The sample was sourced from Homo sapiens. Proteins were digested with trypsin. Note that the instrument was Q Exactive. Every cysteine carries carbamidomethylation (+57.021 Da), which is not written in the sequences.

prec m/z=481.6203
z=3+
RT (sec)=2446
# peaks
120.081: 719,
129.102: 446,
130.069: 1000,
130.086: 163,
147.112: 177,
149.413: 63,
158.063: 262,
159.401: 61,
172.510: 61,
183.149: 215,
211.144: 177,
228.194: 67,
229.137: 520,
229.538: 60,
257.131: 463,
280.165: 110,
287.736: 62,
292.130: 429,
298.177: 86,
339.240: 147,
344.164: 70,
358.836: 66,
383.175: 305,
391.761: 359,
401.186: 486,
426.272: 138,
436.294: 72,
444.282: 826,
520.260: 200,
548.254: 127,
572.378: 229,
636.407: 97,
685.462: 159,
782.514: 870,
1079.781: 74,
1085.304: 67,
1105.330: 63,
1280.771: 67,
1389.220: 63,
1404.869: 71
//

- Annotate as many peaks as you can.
  147.11 is y1 +K; 444.28 is y4 +PTV; 572.38 is y5 +K; 685.46 is y6 +L; 782.51 is y7 +P; 391.76 is y7++; 158.06 is b1 +[+26.0157]-M; 257.13 is b2 +V; 344.16 is b3 +S; 401.19 is b4 +G; 548.25 is b5 +F; 129.10 is y1-H2O; 130.09 is y1-NH3; 426.27 is y4-H2O; 383.18 is b4-H2O; 130.07 is a1; 229.14 is a2; 520.26 is a5; 183.15 is int(IP-CO); 211.14 is int(IP); 280.17 is int(PTV-H2O); 292.13 is int(SGF); 298.18 is int(PTV); 339.24 is int(PLK); 436.29 is int(PLKP); 636.41 is int(PLKPTV); 120.08 is Imm-F

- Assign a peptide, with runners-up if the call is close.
  [+26.0157]-MVSGFIPLKPTVK (90%)

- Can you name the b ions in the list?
  b1, b2, b3, b4 and b5.